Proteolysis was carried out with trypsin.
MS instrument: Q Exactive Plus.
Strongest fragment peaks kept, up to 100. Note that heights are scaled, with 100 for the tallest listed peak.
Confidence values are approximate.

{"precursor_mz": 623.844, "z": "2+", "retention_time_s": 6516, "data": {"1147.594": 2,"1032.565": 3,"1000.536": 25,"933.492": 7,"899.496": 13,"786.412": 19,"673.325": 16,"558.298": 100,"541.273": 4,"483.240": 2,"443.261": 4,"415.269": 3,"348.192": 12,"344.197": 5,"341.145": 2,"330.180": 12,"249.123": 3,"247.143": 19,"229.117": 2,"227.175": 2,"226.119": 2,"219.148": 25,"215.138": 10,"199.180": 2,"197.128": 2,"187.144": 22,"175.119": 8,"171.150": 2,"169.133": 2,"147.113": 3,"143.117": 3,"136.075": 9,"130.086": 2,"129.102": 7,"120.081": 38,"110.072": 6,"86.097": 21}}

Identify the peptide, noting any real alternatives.
VFTLLDPQASR 0.99

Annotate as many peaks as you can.
558.298 = y5, 120.081 = imm F, 219.148 = a2, 1000.536 = y9, 187.144 = int(TL-CO), 86.097 = imm L/I, 247.143 = b2, 786.412 = y7, 673.325 = y6, 899.496 = y8, 348.192 = b3, 330.180 = b3-H2O, 215.138 = int(TL), 175.119 = y1, 541.273 = y5-NH3, 443.261 = b4-H2O, 249.123 = int(FT), 229.117 = int(LD), 1147.594 = y10, 199.180 = int(LL-CO), 341.145 = int(DPQ), 197.128 = int(TL-H2O), 227.175 = int(LL), 226.119 = int(PQ)

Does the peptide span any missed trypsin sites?
Count: 0.

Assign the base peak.
m/z 558.298, ion y5, the last 5 residues (PQASR), charge 1+.

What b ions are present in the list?
b2 and b3.